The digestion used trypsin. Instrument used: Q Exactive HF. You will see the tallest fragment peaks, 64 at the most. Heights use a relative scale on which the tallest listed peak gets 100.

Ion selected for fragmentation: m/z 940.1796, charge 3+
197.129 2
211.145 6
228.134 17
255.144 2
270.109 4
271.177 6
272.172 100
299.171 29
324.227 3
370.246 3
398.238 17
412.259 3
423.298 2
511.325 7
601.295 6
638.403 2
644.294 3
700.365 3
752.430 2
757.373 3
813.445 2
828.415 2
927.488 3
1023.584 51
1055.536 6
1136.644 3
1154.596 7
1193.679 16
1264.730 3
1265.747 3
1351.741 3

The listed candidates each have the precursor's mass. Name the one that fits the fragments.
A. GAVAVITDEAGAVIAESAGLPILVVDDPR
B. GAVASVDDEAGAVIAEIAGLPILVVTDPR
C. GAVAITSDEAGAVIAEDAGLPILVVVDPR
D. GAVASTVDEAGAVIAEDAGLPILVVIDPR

A
Matched b and y ions: 15 for A, 3 for B, 4 for C and 4 for D.

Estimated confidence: confident
Annotated peaks:
y2 272.172
y5 601.295
y6 700.365
y7 813.445
y9 1023.584
y11 1193.679
y12 1264.730
y13 1351.741
b3 228.134
b4 299.171
b5 398.238
b6 511.325
b10 927.488
b12 1055.536
b13 1154.596
y2-NH3 255.144
a4 271.177
a5 370.246
internal LP 211.145
internal LPI 324.227
internal PILV 423.298